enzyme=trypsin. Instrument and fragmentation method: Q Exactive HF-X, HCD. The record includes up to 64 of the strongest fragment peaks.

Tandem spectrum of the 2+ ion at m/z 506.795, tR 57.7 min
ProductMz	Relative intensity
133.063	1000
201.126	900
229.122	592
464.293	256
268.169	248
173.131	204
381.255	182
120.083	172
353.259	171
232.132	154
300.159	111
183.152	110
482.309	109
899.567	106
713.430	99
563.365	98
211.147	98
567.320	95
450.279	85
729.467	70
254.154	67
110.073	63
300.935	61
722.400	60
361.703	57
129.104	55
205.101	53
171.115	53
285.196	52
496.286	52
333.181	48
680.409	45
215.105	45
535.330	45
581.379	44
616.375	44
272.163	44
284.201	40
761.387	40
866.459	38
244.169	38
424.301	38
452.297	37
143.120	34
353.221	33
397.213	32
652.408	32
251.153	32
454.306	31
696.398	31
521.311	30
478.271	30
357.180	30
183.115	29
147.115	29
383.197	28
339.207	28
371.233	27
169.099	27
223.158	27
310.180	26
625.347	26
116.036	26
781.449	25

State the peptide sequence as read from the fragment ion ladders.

The precursor appears at m/z 506.795 with charge 2+; its neutral mass is 1011.575 Da.

y series | from C-terminus | start H2O + H+ (19.018):
y1 133.063: +114.045 = N
y2 232.132: +99.069 = V
y3 333.181: +101.049 = T
y(n) 616.375: +283.194 = a gap (residues unknown)
y(n) 713.430: +97.055 = P
Gap between the last y ion and the whole peptide (MH+): 299.15 = perhaps L/I + W (order unknown)

b-ion series, N-terminus onward, starting at 1.007 (a proton):
b2 229.122: +228.115 = perhaps D + L/I, or E + V (order unknown)
b3 300.159: +71.037 = A
b4 397.213: +97.054 = P
b6 567.320: +170.107 = perhaps A + V, or G + L/I (order unknown)
b7 680.409: +113.089 = L/I
b8 781.449: +101.040 = T
From the last b ion to the whole peptide (MH+, less water): 213.12 = perhaps G + R, or N + V (order unknown)

Putting the steps together: (228.115 Da)AP(170.107 Da)LTVN. This is not a full sequence. Leu and Ile weigh the same, so both are written L.

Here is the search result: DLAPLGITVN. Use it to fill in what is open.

DL accounts for the 228.115 gap (calc. 228.111).
LG accounts for the 170.107 gap (calc. 170.106).
Whole peptide: calculated 1011.560 Da, measured 1011.575.

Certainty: confident, 99%
Marked peaks: y1+ (133.06) | y2+ (232.13) | y3+ (333.18) | y6+ (616.38) | y7+ (713.43) | b2+ (229.12) | b3+ (300.16) | b4+ (397.21) | b6+ (567.32) | b7+ (680.41) | b8+ (781.45) | y1-NH3+ (116.04) | y2-NH3+ (215.11) | y7-NH3+ (696.40) | a2+ (201.13) | a3+ (272.16) | a7+ (652.41) | internal LG-CO (143.12) | internal AP (169.10) | internal LG (171.12) | internal PL-CO (183.15) | internal PL (211.15) | internal PLG (268.17) | internal LGI (284.20) | internal APLG (339.21) | internal GITV (371.23) | internal PLGI (381.26)